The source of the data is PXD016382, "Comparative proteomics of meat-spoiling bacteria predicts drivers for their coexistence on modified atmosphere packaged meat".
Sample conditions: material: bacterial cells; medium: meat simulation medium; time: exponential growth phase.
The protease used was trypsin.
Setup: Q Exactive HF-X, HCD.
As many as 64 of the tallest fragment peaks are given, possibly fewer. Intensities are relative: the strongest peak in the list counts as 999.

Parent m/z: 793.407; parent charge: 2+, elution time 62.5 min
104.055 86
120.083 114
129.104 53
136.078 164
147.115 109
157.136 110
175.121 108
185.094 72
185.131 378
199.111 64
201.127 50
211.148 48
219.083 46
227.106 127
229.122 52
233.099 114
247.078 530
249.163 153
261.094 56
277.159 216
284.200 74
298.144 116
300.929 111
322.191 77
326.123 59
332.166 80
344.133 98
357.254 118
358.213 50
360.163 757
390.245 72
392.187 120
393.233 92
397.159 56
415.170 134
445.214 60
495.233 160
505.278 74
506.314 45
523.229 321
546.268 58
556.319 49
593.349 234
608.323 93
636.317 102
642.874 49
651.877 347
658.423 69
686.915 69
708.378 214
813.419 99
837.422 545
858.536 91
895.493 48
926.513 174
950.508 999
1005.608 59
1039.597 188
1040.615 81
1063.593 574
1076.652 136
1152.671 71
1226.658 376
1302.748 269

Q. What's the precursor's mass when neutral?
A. Computed: 1584.799 Da. Method: (m/z − 1.00728) × 2.

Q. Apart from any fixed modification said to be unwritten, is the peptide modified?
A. No, there is none to report.

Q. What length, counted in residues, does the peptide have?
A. The peptide has 13 residues.

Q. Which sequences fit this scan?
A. MDIYIIEDSIAFR
ID confidence: fairly high

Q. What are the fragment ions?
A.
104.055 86 immonium M
120.083 114 immonium F
129.104 53 ?
136.078 164 immonium Y
147.115 109 ?
157.136 110 ?
175.121 108 y1
185.094 72 ?
185.131 378 ?
199.111 64 ?
201.127 50 internal SI
211.148 48 ?
219.083 46 a2
227.106 127 ?
229.122 52 internal DI
233.099 114 ?
247.078 530 b2
249.163 153 internal IY-CO
261.094 56 ?
277.159 216 internal IY
284.200 74 ?
298.144 116 ?
300.929 111 ?
322.191 77 y2
326.123 59 ?
332.166 80 a3
344.133 98 ?
357.254 118 ?
358.213 50 ?
360.163 757 b3
390.245 72 internal IYI
392.187 120 internal DIY
393.233 92 y3
397.159 56 ?
415.170 134 ?
445.214 60 ?
495.233 160 a4
505.278 74 ?
506.314 45 y4
523.229 321 b4
546.268 58 ?
556.319 49 ?
593.349 234 y5
608.323 93 a5
636.317 102 b5
642.874 49 ?
651.877 347 ?
658.423 69 ?
686.915 69 ?
708.378 214 y6
813.419 99 ?
837.422 545 y7
858.536 91 ?
895.493 48 ?
926.513 174 ?
950.508 999 y8
1005.608 59 ?
1039.597 188 ?
1040.615 81 ?
1063.593 574 y9
1076.652 136 ?
1152.671 71 ?
1226.658 376 y10
1302.748 269 ?
Likely co-fragmented peptide: ALVPEAFSISLTPLK, 2+, precursor 793.48. Ions: y1 (147.115); b2 (185.131); b3 (284.200); y3 (357.254); y6 (658.423); y8 (858.536); y9 (1005.608); y10 (1076.652); y12 (1302.748)